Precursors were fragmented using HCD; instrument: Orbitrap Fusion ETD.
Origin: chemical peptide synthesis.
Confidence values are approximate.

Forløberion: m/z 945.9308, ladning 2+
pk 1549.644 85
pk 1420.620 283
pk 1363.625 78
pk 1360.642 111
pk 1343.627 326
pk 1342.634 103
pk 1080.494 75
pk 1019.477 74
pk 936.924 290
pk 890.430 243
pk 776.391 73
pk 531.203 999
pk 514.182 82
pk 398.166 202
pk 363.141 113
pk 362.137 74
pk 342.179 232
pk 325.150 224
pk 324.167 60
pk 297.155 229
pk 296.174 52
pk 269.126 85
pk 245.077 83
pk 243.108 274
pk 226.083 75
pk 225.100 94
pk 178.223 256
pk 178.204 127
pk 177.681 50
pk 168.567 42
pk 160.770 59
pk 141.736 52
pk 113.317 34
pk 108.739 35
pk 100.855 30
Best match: QNVEGGPEGLHLEPGNED
Reliability: 90%
PTMs: none
Precursor error: +4.2 ppm
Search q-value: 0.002
Specificity: one end was not made by the enzyme
Stretches of unproven order: Q1-N2, G6-E8, G9-E13, P14-D18
Explained peaks:
531.203	y5
1080.494	y10
1363.625	y13
1420.620	y14
1549.644	y15
243.108	b2
342.179	b3
1360.642	b13
245.077	y2-H2O
514.182	y5-NH3
225.100	b2-H2O
226.083	b2-NH3
324.167	b3-H2O
325.150	b3-NH3
1342.634	b13-H2O
1343.627	b13-NH3
936.924	precursor-H2O²⁺
269.126	internal PGN
398.166	internal EPGN